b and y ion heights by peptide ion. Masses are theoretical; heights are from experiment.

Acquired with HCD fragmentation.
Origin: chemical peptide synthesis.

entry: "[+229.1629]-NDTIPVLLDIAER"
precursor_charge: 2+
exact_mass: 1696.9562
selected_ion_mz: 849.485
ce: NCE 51
x: [175.119, 304.162, 344.213, 375.199, 459.240, 488.283, 560.288, 603.310, 673.372, 716.394, 770.425, 869.493, 1025.599]
int: [0.490, 0.050, 0.200, 0.060, 1.000, 0.290, 0.440, 0.020, 0.270, 0.010, 0.040, 0.050, 0.010]
annotation: ["y1", "y2", "b1", "y3", "b2", "y4", "b3", "y5", "b4", "y6", "b5", "b6", "y9"]

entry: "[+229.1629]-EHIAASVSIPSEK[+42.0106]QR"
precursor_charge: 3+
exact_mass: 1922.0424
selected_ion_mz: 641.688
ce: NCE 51
x: [175.119, 248.639, 303.178, 305.182, 340.700, 359.213, 376.219, 473.283, 496.272, 602.326, 609.356, 680.393, 689.358, 751.430, 786.410]
int: [0.110, 0.130, 0.020, 0.140, 0.140, 0.390, 0.030, 0.050, 1.000, 0.020, 0.100, 0.070, 0.050, 0.030, 0.080]
annotation: ["y1", "b2++", "y2", "b3++", "b4++", "b1", "b5++", "y3", "b2", "y4", "b3", "b4", "y5", "b5", "y6"]

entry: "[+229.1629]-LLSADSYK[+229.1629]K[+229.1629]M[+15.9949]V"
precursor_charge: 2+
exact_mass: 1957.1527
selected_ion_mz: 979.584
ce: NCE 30
x: [343.254, 456.338, 543.370, 614.407, 615.370, 622.380, 668.897, 729.434, 751.918, 808.460, 816.466, 847.526, 921.044, 1229.733, 1336.788, 1344.760, 1502.829, 1615.913]
int: [0.730, 0.570, 0.250, 0.230, 0.520, 0.120, 0.080, 1.000, 0.080, 0.160, 0.150, 0.700, 0.350, 0.410, 0.110, 0.110, 0.110, 0.070]
annotation: ["b1", "b2", "b3", "b4", "y6++", "y3", "b8++", "b5", "y9++", "y10++", "b6", "b9++", "b10++", "y6", "b8", "y7", "y9", "y10"]

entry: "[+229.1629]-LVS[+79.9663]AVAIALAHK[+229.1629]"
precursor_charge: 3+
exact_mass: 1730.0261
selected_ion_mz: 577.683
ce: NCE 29
x: [257.171, 292.690, 343.254, 349.232, 376.276, 384.750, 441.292, 476.811, 513.335, 526.345, 561.863, 584.372, 645.363, 678.386, 680.358, 697.456, 768.493, 779.427, 850.464, 881.577, 952.614, 963.548, 1034.585, 1147.669, 1218.706]
int: [0.530, 0.310, 0.050, 0.260, 0.440, 0.250, 0.150, 0.110, 1.000, 0.010, 0.110, 0.660, 0.030, 0.080, 0.040, 0.230, 0.200, 0.140, 0.380, 0.040, 0.020, 0.100, 0.170, 0.050, 0.060]
annotation: ["y2++", "y3++", "b1", "y4++", "y1", "y5++", "y6++", "y7++", "y2", "y8++", "y9++", "y3", "y10++", "b11++", "b4", "y4", "y5", "b5", "b6", "y6", "y7", "b7", "b8", "b9", "b10"]

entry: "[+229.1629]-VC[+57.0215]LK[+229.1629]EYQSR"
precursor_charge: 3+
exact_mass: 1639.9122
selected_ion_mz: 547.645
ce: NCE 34
x: [175.119, 262.151, 329.239, 390.210, 480.309, 489.269, 520.290, 544.831, 553.273, 576.832, 602.353, 626.362, 656.848, 682.315, 690.391, 733.908]
int: [0.364, 0.061, 0.182, 0.030, 0.364, 0.121, 0.091, 1.000, 0.303, 0.091, 0.030, 0.394, 0.455, 0.061, 0.424, 0.394]
annotation: ["y1", "y2", "b1", "y3", "b4++", "b2", "y6++", "b5++", "y4", "y7++", "b3", "b6++", "y8++", "y5", "b7++", "b8++"]

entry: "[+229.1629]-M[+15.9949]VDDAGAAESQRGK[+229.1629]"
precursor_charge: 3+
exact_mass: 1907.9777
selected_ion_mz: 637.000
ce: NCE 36
x: [359.232, 376.276, 377.206, 402.748, 433.297, 502.788, 538.307, 566.817, 591.301, 602.336, 659.849, 706.328, 717.363, 766.897, 804.489, 834.386, 905.424, 976.461, 1105.503, 1132.627, 1533.716]
int: [0.030, 0.061, 0.091, 0.424, 0.273, 0.061, 0.030, 0.061, 0.061, 1.000, 0.455, 0.121, 0.212, 0.303, 0.030, 0.121, 0.091, 0.061, 0.061, 0.030, 0.030]
annotation: ["y4++", "y1", "b1", "y5++", "y2", "y7++", "y8++", "y9++", "b3", "y10++", "y11++", "b4", "y12++", "y13++", "y5", "b6", "b7", "b8", "b9", "y9", "b13"]